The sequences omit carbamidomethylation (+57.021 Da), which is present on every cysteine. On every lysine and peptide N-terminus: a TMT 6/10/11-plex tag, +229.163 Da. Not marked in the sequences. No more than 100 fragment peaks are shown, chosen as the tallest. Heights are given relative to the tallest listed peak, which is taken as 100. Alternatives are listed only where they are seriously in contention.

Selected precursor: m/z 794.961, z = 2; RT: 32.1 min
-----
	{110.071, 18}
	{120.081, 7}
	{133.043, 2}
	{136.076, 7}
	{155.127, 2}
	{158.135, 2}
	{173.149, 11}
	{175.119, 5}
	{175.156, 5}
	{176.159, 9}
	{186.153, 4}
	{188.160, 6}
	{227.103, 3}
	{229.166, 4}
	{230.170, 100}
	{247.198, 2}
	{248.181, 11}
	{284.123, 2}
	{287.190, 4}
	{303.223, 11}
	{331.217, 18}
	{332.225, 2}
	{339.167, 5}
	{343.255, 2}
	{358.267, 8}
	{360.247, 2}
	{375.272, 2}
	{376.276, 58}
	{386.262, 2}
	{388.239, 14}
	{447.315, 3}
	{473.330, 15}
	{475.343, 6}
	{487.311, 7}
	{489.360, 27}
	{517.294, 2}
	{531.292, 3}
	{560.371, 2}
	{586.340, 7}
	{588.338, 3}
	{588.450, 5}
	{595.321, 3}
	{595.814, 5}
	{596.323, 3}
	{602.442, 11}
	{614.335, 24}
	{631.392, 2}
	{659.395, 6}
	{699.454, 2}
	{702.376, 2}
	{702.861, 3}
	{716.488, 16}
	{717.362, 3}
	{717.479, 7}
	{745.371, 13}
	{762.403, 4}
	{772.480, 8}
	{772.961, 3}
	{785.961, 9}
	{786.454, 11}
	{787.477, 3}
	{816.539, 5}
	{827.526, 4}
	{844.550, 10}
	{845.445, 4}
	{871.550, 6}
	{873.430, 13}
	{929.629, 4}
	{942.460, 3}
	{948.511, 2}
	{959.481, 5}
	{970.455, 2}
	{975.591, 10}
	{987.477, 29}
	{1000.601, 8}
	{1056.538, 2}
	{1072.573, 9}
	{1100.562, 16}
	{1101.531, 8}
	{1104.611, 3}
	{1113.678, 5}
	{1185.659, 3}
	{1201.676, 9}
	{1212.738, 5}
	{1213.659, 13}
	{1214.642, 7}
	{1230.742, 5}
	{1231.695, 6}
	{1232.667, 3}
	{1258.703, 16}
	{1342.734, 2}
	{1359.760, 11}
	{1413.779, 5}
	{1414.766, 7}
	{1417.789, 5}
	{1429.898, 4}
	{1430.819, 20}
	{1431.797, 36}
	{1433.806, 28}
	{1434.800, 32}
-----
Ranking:
- TGPEMQNILK - very strong, 99%
Mods: only the fixed ones; Formula: C64[13C]8H123N15[15N]2O20S; Theoretical neutral mass: 1587.9060 Da; Explained intensity: 52%; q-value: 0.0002
Annotated peaks:
376.276: y1
489.360: y2
602.442: y3
716.488: y4
844.550: y5
975.591: y6
1201.676: y8
1258.703: y9
331.217: b1
388.239: b2
614.335: b4
745.371: b5
873.430: b6
987.477: b7
1100.562: b8
1213.659: b9
358.267: y1-H2O
699.454: y4-NH3
827.526: y5-NH3
596.323: b4-H2O
970.455: b7-NH3
303.223: a1
360.247: a2
586.340: a4
845.445: a6
959.481: a7
1072.573: a8
785.961: precursor-H2O++
786.454: precursor-NH3++
284.123: internal GPE
230.170: tag ion

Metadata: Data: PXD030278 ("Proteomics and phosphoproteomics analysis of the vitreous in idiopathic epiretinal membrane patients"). The sample material stems from Homo sapiens. Proteolytic enzyme: trypsin. Mass spectrometer: Orbitrap Exploris 480. Fragmentation method: HCD.